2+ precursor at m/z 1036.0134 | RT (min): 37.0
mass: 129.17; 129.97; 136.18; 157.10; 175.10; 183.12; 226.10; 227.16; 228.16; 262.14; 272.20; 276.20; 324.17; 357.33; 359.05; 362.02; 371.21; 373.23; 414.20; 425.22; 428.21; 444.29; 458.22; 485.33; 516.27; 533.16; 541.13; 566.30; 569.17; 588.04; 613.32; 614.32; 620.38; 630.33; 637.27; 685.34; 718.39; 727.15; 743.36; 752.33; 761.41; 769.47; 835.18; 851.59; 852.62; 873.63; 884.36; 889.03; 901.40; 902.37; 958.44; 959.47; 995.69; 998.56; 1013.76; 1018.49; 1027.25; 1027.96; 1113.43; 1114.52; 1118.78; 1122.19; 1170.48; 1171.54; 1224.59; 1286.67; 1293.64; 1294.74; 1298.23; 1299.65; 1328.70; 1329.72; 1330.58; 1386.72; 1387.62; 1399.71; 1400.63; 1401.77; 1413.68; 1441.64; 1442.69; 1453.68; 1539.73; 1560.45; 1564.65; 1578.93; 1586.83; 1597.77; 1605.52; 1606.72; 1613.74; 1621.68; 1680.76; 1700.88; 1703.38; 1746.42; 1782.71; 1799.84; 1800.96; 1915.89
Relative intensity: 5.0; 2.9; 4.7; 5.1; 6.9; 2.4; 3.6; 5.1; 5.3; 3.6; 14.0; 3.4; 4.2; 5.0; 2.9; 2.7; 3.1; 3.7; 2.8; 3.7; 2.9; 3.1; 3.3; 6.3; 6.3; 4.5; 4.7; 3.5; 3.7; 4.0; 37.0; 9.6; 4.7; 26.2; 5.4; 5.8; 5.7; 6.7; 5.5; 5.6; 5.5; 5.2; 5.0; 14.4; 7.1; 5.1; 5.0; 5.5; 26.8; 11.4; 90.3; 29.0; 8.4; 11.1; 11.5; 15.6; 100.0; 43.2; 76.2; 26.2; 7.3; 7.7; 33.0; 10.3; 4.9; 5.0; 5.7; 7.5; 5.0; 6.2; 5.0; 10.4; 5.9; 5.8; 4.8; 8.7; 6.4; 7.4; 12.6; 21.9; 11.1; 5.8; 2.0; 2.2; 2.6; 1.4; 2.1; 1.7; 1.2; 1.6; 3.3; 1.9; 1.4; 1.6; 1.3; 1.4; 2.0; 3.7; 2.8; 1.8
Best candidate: RDVNTVSEPDSQIPPGFRG
Confidence: confident, 99%
PTMs: none
Chemical formula: C88H139N27O31
Mass error: -0.4 ppm
Share of listed intensity explained: 68%
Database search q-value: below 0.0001
Measured neutral mass: 2070.012 Da
Ion assignments:
* 129.17 = a1+
* 272.20 = b2+
* 371.21 = b3+
* 485.33 = b4+
* 516.27 = y5-NH3+
* 533.16 = y5+
* 569.17 = b5-NH3+
* 613.32 = y6-NH3+
* 614.32 = y6-NH3+ isotope
* 630.33 = y6+
* 685.34 = b6+
* 743.36 = y7+
* 884.36 = b8-NH3+
* 901.40 = b8+
* 902.37 = b8+ isotope
* 958.44 = y9+
* 959.47 = y9+ isotope
* 998.56 = b9+ or b18++
* 1027.25 = parent-H2O++
* 1027.96 = parent-NH3++
* 1113.43 = b10+
* 1114.52 = b10+ isotope
* 1170.48 = y11+
* 1171.54 = y11+ isotope
* 1299.65 = y12+
* 1328.70 = b12+
* 1386.72 = y13+
* 1387.62 = y13+ isotope
* 1413.68 = a13+
* 1441.64 = b13+
* 1442.69 = b13+ isotope
* 1586.83 = y15+
* 1799.84 = y17+
* 1800.96 = y17+ isotope

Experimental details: Digestion was done with trypsin. Spectra from Orbitrap Fusion, fragmentation method HCD. Fragment tolerance: 0.5 m/z.